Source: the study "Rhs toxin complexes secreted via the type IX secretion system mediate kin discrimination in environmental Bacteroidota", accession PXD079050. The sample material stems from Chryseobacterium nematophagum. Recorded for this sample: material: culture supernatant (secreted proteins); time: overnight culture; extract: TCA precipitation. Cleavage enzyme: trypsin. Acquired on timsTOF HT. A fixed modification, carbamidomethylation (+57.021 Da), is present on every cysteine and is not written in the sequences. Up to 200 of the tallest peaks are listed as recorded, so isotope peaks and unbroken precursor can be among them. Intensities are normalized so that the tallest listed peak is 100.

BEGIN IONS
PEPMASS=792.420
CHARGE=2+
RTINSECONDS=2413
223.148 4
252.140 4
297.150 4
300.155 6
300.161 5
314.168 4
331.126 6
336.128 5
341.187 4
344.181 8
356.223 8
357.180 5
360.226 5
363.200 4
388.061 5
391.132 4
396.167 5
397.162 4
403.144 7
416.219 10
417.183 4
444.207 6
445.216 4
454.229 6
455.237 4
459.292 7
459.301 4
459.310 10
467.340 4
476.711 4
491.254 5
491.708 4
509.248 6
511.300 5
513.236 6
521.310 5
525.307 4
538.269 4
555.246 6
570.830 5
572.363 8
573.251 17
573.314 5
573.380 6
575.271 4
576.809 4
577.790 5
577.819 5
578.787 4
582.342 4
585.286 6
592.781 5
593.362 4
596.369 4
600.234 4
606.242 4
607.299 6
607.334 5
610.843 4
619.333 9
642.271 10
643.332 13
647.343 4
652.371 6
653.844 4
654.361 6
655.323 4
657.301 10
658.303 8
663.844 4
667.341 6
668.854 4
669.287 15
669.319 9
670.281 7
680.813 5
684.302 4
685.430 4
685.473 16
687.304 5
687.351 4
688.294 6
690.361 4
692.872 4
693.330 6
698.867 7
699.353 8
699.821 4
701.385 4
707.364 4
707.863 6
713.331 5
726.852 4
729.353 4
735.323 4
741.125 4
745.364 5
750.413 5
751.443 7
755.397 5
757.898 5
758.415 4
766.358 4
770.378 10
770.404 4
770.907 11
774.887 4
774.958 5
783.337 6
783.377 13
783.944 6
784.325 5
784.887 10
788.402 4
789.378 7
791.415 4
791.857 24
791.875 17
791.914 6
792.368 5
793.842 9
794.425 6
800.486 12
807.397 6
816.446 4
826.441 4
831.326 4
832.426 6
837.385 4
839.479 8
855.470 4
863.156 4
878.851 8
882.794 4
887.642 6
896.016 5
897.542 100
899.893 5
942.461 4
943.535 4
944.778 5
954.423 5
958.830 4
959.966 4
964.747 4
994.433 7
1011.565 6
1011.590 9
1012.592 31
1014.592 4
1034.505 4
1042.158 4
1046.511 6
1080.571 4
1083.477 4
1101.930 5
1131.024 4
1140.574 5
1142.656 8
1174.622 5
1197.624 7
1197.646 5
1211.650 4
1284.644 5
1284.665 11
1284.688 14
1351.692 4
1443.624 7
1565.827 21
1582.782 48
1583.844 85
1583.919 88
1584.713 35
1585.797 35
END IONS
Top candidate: GLQ(+0.98)SGENPDLIVNVK - 0.95
Theoretical neutral mass: 1582.8203 Da | Intensity explained: 19% | Bonds covered: 10 of 14 | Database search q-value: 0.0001 | Neutral mass: 1582.825 Da
Interpreted peaks: {"300.155": "b3", "360.226": "y3", "403.144": "int(Q(+0.98)SGE)", "444.207": "b5", "459.292": "y4", "555.246": "b6-H2O", "573.251": "b6", "652.371": "int(PDLIVN)", "669.287": "b7-H2O", "670.281": "b7-NH3", "685.473": "y6", "687.304": "b7", "707.364": "y13 2+", "707.863": "y13 2+ isotope", "755.397": "y14-NH3 2+", "800.486": "y7", "897.542": "y8", "994.433": "b10-H2O", "1011.590": "y9", "1197.646": "y11", "1284.688": "y12"}